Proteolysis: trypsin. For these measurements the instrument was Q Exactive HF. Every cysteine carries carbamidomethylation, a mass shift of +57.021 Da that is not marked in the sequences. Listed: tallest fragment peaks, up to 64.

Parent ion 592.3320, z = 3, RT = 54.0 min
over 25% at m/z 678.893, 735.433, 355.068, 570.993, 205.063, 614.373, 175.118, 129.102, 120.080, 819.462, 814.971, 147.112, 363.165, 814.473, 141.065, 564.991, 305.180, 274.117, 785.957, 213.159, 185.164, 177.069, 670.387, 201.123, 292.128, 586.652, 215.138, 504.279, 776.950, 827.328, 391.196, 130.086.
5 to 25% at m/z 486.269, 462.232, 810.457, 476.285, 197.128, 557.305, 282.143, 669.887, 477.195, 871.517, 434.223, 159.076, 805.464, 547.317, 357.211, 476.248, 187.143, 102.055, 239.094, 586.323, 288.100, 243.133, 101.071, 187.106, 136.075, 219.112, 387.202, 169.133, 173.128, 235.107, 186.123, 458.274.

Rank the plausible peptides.
1. M(ox)GTIESLRPVKIEGTK | near certain

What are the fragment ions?
| m/z | ion |
|---|---|
| 147.11 | y1 |
| 305.18 | y3 |
| 434.22 | y4 |
| 871.52 | y8 |
| 614.37 | y11^2+ |
| 678.89 | y12^2+ |
| 735.43 | y13^2+ |
| 785.96 | y14^2+ |
| 814.47 | y15^2+ |
| 205.06 | b2 |
| 129.10 | y1-18 |
| 130.09 | y1-17 |
| 669.89 | y12-18^2+ |
| 776.95 | y14-18^2+ |
| 805.46 | y15-18^2+ |
| 141.07 | b2-64 |
| 288.10 | b3-18 |
| 177.07 | a2 |
| 570.99 | p-64^3+ |
| 586.32 | p-18^3+ |
| 586.65 | p-17^3+ |
| 102.06 | imm. E |
| 670.39 | y12-18^2+ 13C |
| 814.97 | y15^2+ 13C |

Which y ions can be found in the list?
y1, y3, y4, y8, y11, y12, y13, y14 and y15.